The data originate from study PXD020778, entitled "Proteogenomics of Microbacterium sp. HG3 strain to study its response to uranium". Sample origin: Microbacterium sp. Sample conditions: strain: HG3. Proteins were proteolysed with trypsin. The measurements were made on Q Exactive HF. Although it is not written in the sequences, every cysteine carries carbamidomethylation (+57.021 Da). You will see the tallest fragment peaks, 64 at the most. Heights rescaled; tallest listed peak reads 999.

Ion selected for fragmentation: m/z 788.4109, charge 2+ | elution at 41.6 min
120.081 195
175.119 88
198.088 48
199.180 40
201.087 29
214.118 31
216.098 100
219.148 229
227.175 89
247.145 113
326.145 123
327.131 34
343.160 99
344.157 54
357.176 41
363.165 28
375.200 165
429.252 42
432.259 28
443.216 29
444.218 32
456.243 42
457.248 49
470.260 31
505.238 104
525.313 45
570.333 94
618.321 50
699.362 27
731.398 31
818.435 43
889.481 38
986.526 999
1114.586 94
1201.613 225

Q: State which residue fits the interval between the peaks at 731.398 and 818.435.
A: The peaks are 87.037 apart, matching serine (S) with residue mass 87.032.

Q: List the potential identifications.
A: FVQSQPASIIGSGER - very high, 99%

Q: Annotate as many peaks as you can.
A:
  175.12 y1
  505.24 y5
  618.32 y6
  731.40 y7
  818.44 y8
  889.48 y9
  986.53 y10
  1114.59 y11
  1201.61 y12
  247.15 b2
  375.20 b3
  344.16 y3-17
  444.22 b4-18
  219.15 a2
  198.09 int(QS-18)
  199.18 int(II-28)
  216.10 int(QS)
  227.18 int(II)
  120.08 imm F

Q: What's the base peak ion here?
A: m/z 986.526 is assigned as y10, that is, the last 10 residues (PASIIGSGER), charge 1+.